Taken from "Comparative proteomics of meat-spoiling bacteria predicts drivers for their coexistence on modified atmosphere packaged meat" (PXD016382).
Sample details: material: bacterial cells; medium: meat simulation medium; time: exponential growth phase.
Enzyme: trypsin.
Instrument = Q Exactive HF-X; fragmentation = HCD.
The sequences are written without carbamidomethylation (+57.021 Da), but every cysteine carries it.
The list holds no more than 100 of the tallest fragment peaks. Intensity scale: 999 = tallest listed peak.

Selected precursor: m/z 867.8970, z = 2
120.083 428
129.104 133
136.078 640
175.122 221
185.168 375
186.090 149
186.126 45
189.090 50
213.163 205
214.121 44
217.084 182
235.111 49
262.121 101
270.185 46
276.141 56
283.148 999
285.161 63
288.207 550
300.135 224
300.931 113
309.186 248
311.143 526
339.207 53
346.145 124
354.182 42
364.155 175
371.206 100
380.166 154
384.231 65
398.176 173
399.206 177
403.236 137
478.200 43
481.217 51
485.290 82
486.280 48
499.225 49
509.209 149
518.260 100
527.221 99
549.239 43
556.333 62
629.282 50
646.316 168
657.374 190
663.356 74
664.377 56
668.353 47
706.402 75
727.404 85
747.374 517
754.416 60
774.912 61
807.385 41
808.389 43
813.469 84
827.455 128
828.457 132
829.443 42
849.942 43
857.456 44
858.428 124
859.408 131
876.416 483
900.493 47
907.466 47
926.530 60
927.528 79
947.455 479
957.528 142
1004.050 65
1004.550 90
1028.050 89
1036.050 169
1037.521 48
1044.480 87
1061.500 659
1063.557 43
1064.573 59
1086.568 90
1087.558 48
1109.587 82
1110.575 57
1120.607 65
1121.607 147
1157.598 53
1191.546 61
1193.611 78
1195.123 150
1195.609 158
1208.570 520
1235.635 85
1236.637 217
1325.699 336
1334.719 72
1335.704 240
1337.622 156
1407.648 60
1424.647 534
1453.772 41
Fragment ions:
283.148,a2
1061.500,y9
136.078,Y immonium
288.207,y2
1424.647,y12
311.143,b2
1208.570,y10
747.374,y6
876.416,y7
947.455,y8
120.083,F immonium
175.122,y1
217.084,int(SE)
364.155,int(FSE)
398.176,b3
1337.622,y11
380.166,b3-H2O
509.209,b4-H2O
186.090,int(NA)
403.236,y3
346.145,int(FSE-H2O)
262.121,int(FN)
518.260,y4
527.221,b4
1044.480,y9-NH3
1191.546,y10-NH3
189.090,int(SE-CO)
235.111,int(FS)
499.225,a4
478.200,int(SEFN)
Top hit: YFSEFNAETQDDLR
Est. probability: 0.99
Monoisotopic mass: 1733.7533 Da; Share of listed intensity explained: 56%; Cleavages seen: 11 of 13; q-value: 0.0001; Measured neutral mass: 1733.779 Da
Another precursor seems to contribute: VLGNFGGGSVLM(+15.99)KPAAEGSGVTAGGPVR [z=3] - b2 213.163, b3 270.185, b4 384.231, y5 485.290, y7 657.374, y9 813.469, y11 957.528, y12 1086.568, y15 1325.699